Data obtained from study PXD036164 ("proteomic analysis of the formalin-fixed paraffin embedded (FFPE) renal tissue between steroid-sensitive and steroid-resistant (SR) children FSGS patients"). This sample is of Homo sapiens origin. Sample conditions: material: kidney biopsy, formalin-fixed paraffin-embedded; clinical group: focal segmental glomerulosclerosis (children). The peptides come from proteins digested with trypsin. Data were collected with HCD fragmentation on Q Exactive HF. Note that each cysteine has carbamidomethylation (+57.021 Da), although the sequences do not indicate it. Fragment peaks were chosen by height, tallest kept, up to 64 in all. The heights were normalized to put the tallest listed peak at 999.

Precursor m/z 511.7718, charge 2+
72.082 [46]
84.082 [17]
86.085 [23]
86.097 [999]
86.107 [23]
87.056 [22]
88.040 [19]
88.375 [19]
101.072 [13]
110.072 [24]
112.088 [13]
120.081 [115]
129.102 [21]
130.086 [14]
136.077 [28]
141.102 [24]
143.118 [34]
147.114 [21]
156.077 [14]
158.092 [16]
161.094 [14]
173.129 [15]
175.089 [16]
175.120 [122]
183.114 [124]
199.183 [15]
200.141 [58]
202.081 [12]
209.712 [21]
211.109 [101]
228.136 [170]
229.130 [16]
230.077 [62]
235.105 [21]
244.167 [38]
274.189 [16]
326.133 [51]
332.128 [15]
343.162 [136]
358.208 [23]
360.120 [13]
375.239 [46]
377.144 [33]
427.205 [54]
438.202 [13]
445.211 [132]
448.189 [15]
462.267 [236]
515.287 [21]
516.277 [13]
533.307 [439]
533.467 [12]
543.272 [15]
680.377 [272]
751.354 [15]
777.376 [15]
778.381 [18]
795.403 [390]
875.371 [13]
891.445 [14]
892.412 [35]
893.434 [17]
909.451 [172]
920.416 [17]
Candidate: LNDFASTVR (0.99)
Modified residues: none | Molecular formula: C44H71N13O15 | Backbone bonds with an ion: 8 of 8 | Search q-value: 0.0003 | Protein: Cytochrome c oxidase subunit 5A, mitochondrial (COX5A, P20674) | Taxon: Homo sapiens | Precursor neutral mass: 1021.529 Da
Ion assignments: imm L/I = 86.097, y5 = 533.307, y7 = 795.403, y6 = 680.377, y4 = 462.267, y8 = 909.451, b2 = 228.136, b3 = 343.162, y1 = 175.120, imm F = 120.081, b2-NH3 = 211.109, internal ND = 230.077, a2 = 200.141, b3-NH3 = 326.133, imm V = 72.082, y3 = 375.239, y8-NH3 = 892.412, y3-NH3 = 358.208, imm N = 87.056, imm D = 88.040, y7-NH3 = 778.381, y2 = 274.189, y1-NH3 = 158.092, internal NDFA = 448.189, y8-H2O = 891.445, imm R-NH3 = 112.088, y5-NH3 = 516.277, internal ND-CO = 202.081